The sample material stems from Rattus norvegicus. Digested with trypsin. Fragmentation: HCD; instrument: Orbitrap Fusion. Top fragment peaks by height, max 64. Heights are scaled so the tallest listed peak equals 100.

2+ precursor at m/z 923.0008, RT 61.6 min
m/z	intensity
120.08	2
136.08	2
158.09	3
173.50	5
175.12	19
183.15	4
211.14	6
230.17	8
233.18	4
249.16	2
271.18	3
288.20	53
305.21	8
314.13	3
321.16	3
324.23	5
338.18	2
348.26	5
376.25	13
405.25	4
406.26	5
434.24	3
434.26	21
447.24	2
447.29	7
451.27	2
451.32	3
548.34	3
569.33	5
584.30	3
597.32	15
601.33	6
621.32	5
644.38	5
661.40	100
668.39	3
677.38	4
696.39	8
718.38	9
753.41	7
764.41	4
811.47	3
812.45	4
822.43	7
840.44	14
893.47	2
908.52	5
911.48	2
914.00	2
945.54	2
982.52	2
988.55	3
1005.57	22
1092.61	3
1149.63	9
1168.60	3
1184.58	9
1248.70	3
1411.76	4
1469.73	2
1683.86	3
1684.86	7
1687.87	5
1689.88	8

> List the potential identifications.
(tmtpro)-EYVGSPPPLPTDIR
Confidence: fairly confident

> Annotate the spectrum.
136.08 Y immonium | 158.09 y1-NH3 | 175.12 y1 | 183.15 int(PL-CO) | 211.14 int(PL) | 271.18 y2-NH3 | 288.20 y2 | 305.21 intact tag | 314.13 int(PTD) | 405.25 int(PPPL) | 406.26 a1 | 434.26 b1 | 569.33 a2 | 584.30 y5-NH3 | 597.32 b2 | 601.33 y5 | 621.32 int(PPLPTD) | 668.39 a3 | 696.39 b3 | 753.41 b4 | 811.47 y7 | 812.45 a5 | 822.43 b5-H2O | 840.44 b5 | 908.52 y8 | 914.00 precursor-H2O++ | 988.55 y9-NH3 | 1005.57 y9 | 1092.61 y10 | 1149.63 y11 | 1248.70 y12 | 1411.76 y13

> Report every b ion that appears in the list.
b1, b2, b3, b4 and b5.

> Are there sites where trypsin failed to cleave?
The peptide contains none.

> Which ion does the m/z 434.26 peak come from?
m/z 434.26 is assigned as b1, that is, the first residue (E), charge 1+.

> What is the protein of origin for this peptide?
Vacuolar fusion protein MON1 homolog (Mon1a, B1WC06), residues 75 to 88.